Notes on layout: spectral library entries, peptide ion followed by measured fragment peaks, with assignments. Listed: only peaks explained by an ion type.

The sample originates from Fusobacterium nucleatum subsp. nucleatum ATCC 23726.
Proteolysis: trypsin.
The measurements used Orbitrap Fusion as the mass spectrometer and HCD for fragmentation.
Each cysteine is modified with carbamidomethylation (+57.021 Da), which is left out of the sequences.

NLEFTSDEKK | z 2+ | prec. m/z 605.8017
m_z: 120.081 | height: 8 | label: imm. F
m_z: 129.102 | height: 29 | label: y1-H2O+
m_z: 130.086 | height: 5 | label: y1-NH3+
m_z: 147.113 | height: 10 | label: y1+
m_z: 200.140 | height: 100 | label: a2+
m_z: 211.108 | height: 12 | label: b2-NH3+
m_z: 215.139 | height: 8 | label: int. LE-CO
m_z: 228.135 | height: 33 | label: b2+
m_z: 231.113 | height: 4 | label: int. FT-H2O
m_z: 240.135 | height: 13 | label: int. EK-H2O
m_z: 243.134 | height: 6 | label: int. LE
m_z: 249.124 | height: 8 | label: int. FT
m_z: 258.145 | height: 5 | label: int. EK
m_z: 275.208 | height: 18 | label: y2+
m_z: 277.119 | height: 4 | label: int. EF
m_z: 304.115 | height: 5 | label: int. TSD
m_z: 332.110 | height: 5 | label: int. SDE
m_z: 340.151 | height: 6 | label: b3-NH3+
m_z: 357.178 | height: 20 | label: b3+
m_z: 386.241 | height: 10 | label: y3-H2O+
m_z: 404.251 | height: 12 | label: y3+
m_z: 433.159 | height: 5 | label: int. TSDE
m_z: 519.278 | height: 6 | label: y4+
m_z: 707.359 | height: 24 | label: y6+
m_z: 836.416 | height: 4 | label: y7-H2O+
m_z: 854.427 | height: 35 | label: y7+
m_z: 965.458 | height: 13 | label: y8-H2O+
m_z: 983.469 | height: 32 | label: y8+
How sure: secure

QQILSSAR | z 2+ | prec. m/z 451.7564
m_z: 101.071 | height: 28 | label: a1+
m_z: 158.093 | height: 18 | label: y1-NH3+
m_z: 175.119 | height: 45 | label: y1+
m_z: 201.124 | height: 22 | label: int. LS
m_z: 229.130 | height: 14 | label: a2+
m_z: 239.114 | height: 49 | label: b2-H2O+
m_z: 240.098 | height: 43 | label: b2-NH3+
m_z: 316.162 | height: 11 | label: y3-NH3+
m_z: 333.189 | height: 19 | label: y3+
m_z: 353.183 | height: 12 | label: b3-NH3+
m_z: 403.194 | height: 12 | label: y4-NH3+
m_z: 420.221 | height: 97 | label: y4+
m_z: 442.752 | height: 19 | label: precursor-H2O++
m_z: 533.305 | height: 100 | label: y5+
m_z: 646.390 | height: 76 | label: y6+
How sure: secure

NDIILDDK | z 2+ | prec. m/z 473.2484
m_z: 129.102 | height: 49 | label: y1-H2O+
m_z: 130.086 | height: 18 | label: y1-NH3+
m_z: 147.113 | height: 36 | label: y1+
m_z: 199.181 | height: 27 | label: int. II-CO
m_z: 201.124 | height: 11 | label: int. DI-CO
m_z: 202.083 | height: 20 | label: a2+
m_z: 227.176 | height: 19 | label: int. II
m_z: 229.118 | height: 12 | label: int. DI
m_z: 230.077 | height: 41 | label: b2+
m_z: 244.130 | height: 10 | label: y2-H2O+
m_z: 262.140 | height: 100 | label: y2+
m_z: 343.161 | height: 19 | label: b3+
m_z: 377.167 | height: 36 | label: y3+
m_z: 490.251 | height: 43 | label: y4+
m_z: 603.336 | height: 36 | label: y5+
m_z: 716.419 | height: 9 | label: y6+
How sure: secure